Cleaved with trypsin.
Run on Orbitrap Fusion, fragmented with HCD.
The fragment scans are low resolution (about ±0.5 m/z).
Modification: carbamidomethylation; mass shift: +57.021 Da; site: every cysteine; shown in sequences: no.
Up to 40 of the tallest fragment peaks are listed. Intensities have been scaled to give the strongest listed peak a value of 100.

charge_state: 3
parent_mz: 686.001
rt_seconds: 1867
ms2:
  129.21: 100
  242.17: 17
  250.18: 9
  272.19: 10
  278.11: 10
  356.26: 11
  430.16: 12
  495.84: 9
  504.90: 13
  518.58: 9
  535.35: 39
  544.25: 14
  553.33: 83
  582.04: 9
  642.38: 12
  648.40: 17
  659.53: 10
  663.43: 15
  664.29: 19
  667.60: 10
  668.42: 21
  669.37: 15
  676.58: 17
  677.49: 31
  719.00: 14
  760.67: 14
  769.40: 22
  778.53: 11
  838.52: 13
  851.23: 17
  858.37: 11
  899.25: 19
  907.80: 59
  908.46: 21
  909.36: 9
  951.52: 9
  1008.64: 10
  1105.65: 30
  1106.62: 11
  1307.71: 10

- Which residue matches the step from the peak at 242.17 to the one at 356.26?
  Between the peaks lies a gap of 114.09, matching asparagine (N), for which the residue mass is 114.04.

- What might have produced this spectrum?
  LKNYTESDPTEDKPFGSK 99%

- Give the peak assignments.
  129.21 [y1-H2O], 242.17 [b2], 356.26 [b3], 495.84 [y9-H2O++], 504.90 [y9++], 535.35 [y5], 553.33 [y10++], 648.40 [y17+++], 663.43 [y6], 719.00 [y13++], 769.40 [y14++], 778.53 [y7], 851.23 [y15++], 907.80 [y16++], 951.52 [b8], 1008.64 [y9], 1105.65 [y10], 1106.62 [y10 isotope], 1307.71 [y12]

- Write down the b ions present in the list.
  b2, b3 and b8.